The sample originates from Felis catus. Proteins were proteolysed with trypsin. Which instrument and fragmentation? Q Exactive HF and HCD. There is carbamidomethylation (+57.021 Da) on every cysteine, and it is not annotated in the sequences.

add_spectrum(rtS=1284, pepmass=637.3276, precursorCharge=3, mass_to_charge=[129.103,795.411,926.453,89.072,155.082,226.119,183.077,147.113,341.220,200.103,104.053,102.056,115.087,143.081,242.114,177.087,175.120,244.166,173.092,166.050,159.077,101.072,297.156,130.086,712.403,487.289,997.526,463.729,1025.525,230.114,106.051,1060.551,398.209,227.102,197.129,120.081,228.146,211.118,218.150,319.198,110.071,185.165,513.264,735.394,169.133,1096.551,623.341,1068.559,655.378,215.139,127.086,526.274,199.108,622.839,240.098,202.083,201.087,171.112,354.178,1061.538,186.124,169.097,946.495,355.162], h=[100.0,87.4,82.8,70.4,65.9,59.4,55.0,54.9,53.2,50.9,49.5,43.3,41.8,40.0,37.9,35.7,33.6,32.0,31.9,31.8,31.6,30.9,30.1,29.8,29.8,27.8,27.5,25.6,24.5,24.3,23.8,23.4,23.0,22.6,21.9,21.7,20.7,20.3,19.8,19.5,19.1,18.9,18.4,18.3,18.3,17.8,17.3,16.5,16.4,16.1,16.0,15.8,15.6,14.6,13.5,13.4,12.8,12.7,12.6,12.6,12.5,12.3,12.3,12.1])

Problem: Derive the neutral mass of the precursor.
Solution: 1908.961 Da, i.e. (m/z − 1.00728) × 3.

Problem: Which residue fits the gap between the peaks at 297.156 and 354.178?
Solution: Subtraction gives 57.022, which matches the residue mass of glycine (G) (57.021).

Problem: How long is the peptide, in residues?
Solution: It has 21 residues.

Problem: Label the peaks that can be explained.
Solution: y1 (147.113), y2 (218.150), y3 (319.198), y5 (487.289), y7 (655.378), y8 (712.403), y12 (1060.551), y14²⁺ (622.839), y16²⁺ (735.394), b2 (200.103), b3 (297.156), b4 (354.178), b12 (1061.538), y1-H2O (129.103), y1-NH3 (130.086), b2-NH3 (183.077), internal-GPA (226.119), internal-PGS (242.114), Imm-Q (101.072), Imm-H (110.071), y14²⁺ iso1 (623.341)

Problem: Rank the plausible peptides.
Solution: AQPGSPQALGGPHGPAPATAK
Probability correct: 90%
Not ruled out: nothing close
Another precursor seems to contribute: ARPQQVDMVAAS (2+, m/z 636.83): y1 (106.051), y2 (177.087), b2 (228.146), b7 (795.411), b8 (926.453), b9 (1025.525), b10 (1096.551)